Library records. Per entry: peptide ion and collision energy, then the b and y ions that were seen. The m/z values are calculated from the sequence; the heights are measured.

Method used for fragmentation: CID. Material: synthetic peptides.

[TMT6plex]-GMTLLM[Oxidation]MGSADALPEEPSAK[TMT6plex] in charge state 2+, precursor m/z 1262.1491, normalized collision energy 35
376.276 40 y1
418.232 30 b2
447.313 30 y2
519.280 40 b3
534.345 10 y3
631.398 470 y4
632.364 320 b4
745.448 140 b5
760.440 110 y5
889.483 20 y6
892.483 70 b6
986.536 999 y7
1023.524 40 b7
1080.545 30 b8
1099.620 110 y8
1167.577 50 b9
1170.657 270 y9
1238.615 40 b10
1285.684 60 y10
1353.641 150 b11
1356.721 80 y11
1424.678 80 b12
1443.753 30 y12
1500.774 60 y13
1537.763 240 b13
1631.815 40 y14
1634.815 20 b14
1763.858 10 b15
1778.850 10 y15
1892.901 50 b16

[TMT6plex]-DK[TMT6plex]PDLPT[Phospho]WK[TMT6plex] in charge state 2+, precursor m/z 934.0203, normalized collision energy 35
345.197 10 b1
376.276 40 y1
562.355 50 y2
562.839 20 b6++
653.346 20 b7++
702.455 30 b2
746.386 999 b8++
761.925 20 y8++
799.508 10 b3
840.422 50 y4
914.535 100 b4
953.506 20 y5
1027.619 30 b5

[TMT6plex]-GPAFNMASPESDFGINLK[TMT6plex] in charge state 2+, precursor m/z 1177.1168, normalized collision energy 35
376.276 170 y1
384.244 10 b2
455.282 110 b3
489.360 130 y2
602.350 150 b4
603.403 330 y3
674.869 10 y10++
716.393 430 b5
773.508 160 y5
819.424 230 y13++
847.433 380 b6
918.471 629 b7
920.577 999 y6
949.980 80 y15++
1005.503 749 b8
1034.025 90 y17++
1035.604 120 y7
1102.555 40 b9
1122.636 400 y8
1231.598 210 b10
1251.678 30 y9
1318.630 70 b11
1348.731 709 y10
1433.657 609 b12
1435.763 420 y11
1506.800 200 y12
1580.725 110 b13
1637.747 210 b14
1750.831 210 b15
1751.884 220 y14
1864.874 100 b16
1898.952 40 y15
1977.958 120 b17

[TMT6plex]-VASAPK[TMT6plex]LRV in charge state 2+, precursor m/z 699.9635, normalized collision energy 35
329.239 371 b1
372.768 57 y4++
400.276 228 b2
487.308 257 b3
500.329 114 y7++
506.831 57 b6++
535.848 86 y8++
558.345 314 b4
563.373 114 b7++
641.424 999 b8++
655.398 57 b5
841.582 542 y5
912.619 200 y6
999.651 371 y7
1012.656 29 b6
1070.688 885 y8
1125.740 57 b7

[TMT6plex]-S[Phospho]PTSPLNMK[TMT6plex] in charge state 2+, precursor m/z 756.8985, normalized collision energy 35
376.276 160 y1
397.169 609 b1
416.252 10 y5++
507.316 70 y2
558.818 50 y8++
595.269 20 b3
621.359 130 y3
682.301 20 b4
734.443 100 y4
831.496 579 y5
892.438 40 b6
918.528 170 y6
1006.481 50 b7
1019.576 30 y7
1116.628 999 y8
1137.521 60 b8

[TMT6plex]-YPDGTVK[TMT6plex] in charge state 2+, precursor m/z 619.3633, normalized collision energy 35
376.276 160 y1
393.234 599 b1
423.250 50 y6++
475.344 110 y2
490.286 40 b2
576.392 110 y3
605.313 809 b3
633.413 859 y4
662.335 20 b4
748.440 40 y5
763.382 40 b5
845.493 999 y6
862.451 50 b6

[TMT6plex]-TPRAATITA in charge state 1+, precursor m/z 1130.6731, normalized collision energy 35
331.218 90 b1
547.309 30 y6
584.372 210 b3
655.409 90 b4
703.410 60 y7
726.446 110 b5
800.462 859 y8
827.494 140 b6
940.578 260 b7
1041.625 999 b8

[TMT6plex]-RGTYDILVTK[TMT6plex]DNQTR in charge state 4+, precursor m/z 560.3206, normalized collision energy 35
175.119 50 y1
259.638 30 y4++
272.674 20 b3++
354.206 30 b4++
386.271 10 b1
404.225 10 y3
411.719 949 b5++
443.293 20 b2
468.261 160 b6++
472.951 20 y10+++
495.780 70 y6++
511.293 40 y11+++
518.268 380 y4
524.803 320 b7++
535.996 90 b10+++
544.340 50 b3
546.304 270 y7++
565.647 10 y12+++
574.337 350 b8++
595.838 340 y8++
612.352 100 b12+++
618.337 80 y14+++
624.861 30 b9++
633.295 50 y5
652.380 350 y9++
655.039 130 b13+++
688.721 230 b14+++
707.404 10 b4
708.922 999 y10++
766.436 60 y11++
803.490 10 b10++
822.431 40 b5
847.967 40 y12++
918.025 70 b12++
927.002 10 y14++
935.515 40 b6
1048.599 20 b7
1147.667 20 b8

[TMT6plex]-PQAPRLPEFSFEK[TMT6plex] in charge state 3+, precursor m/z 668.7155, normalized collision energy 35
327.223 71 b1
376.276 749 y1
390.240 464 b5++
443.747 107 y5++
446.782 107 b6++
455.282 250 b2
495.308 71 b7++
505.318 464 y2
508.269 143 y6++
526.319 500 b3
556.795 143 y7++
559.830 963 b8++
613.337 107 y8++
623.371 107 b4
633.364 357 b9++
652.387 820 y3
691.388 107 y9++
739.419 999 y4
750.414 214 b11++
775.432 285 y11++
779.473 107 b5
814.935 820 b12++
839.462 321 y12++
886.487 749 y5
892.557 71 b6
1015.530 107 y6
1112.583 321 y7
1118.652 71 b8
1225.667 178 y8
1352.752 36 b10

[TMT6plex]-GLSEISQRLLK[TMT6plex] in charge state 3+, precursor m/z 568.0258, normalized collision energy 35
287.192 40 b1
376.276 280 y1
379.776 20 y4++
400.276 80 b2
443.805 20 y5++
487.308 100 b3
489.360 180 y2
543.863 999 y7++
550.817 200 b8++
602.444 220 y3
607.359 40 b9++
608.385 40 y8++
616.350 420 b4
651.901 100 y9++
663.901 220 b10++
729.434 140 b5
758.545 20 y4
816.466 80 b6

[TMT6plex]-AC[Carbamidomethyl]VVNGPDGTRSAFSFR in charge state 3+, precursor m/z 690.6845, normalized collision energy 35
301.207 60 b1
322.187 20 y2
409.219 30 y3
435.733 10 y7++
461.238 110 b2
486.257 60 y8++
514.767 999 y9++
556.288 60 y4
560.306 180 b3
572.281 80 y10++
620.807 60 y11++
627.325 140 y5
649.318 60 y12++
659.375 569 b4
678.848 160 b11++
706.339 60 y13++
714.357 170 y6
722.364 40 b12++
755.873 80 y14++
757.883 60 b13++
773.418 130 b5
805.408 60 y15++
830.439 100 b6
831.417 120 b14++
870.458 20 y7
874.933 170 b15++
885.423 150 y16++
927.492 50 b7
948.467 230 b16++
971.506 30 y8
1028.527 60 y9
1042.519 450 b8
1099.540 10 b9